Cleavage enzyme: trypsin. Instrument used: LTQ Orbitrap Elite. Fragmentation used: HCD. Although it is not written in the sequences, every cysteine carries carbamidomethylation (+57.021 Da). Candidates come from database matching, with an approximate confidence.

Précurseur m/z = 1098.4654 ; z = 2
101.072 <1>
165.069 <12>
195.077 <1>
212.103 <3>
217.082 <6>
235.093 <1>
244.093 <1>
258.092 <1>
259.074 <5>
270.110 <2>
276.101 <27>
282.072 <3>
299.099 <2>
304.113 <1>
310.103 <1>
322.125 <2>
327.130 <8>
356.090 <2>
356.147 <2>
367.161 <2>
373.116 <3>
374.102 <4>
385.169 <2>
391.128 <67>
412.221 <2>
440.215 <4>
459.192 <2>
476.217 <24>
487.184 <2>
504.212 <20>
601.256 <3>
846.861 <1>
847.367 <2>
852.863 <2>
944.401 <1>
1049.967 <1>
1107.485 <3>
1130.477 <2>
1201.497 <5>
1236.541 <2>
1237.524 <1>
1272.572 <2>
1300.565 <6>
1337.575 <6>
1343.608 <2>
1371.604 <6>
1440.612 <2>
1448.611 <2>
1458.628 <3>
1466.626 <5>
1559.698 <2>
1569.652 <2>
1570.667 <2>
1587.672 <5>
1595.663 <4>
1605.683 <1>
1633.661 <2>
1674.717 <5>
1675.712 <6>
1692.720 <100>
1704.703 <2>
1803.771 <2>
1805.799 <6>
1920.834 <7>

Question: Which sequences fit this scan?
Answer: M[+15.9949]QDIPEETESRDGEAVASES
ID confidence: 99%
Runners-up: n/a

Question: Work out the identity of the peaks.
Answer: 235.093 y2; 322.125 y3; 1107.485 y11; 1236.541 y12; 1337.575 y13; 1466.626 y14; 1595.663 y15; 1692.720 y16; 846.861 y16++; 1805.799 y17; 1920.834 y18; 276.101 b2; 391.128 b3; 504.212 b4; 1633.661 b14; 1704.703 b15; 852.863 b15++; 1803.771 b16; 217.082 y2-H2O; 304.113 y3-H2O; 1448.611 y14-H2O; 1674.717 y16-H2O; 1675.712 y16-NH3; 212.103 b2-CH4SO; 258.092 b2-H2O; 259.074 b2-NH3; 327.130 b3-CH4SO; 373.116 b3-H2O; 374.102 b3-NH3; 440.215 b4-CH4SO; 487.184 b4-NH3; 476.217 a4; 244.093 internal QD; 356.147 internal PEE; 101.072 Imm-Q; 847.367 y16++ isotope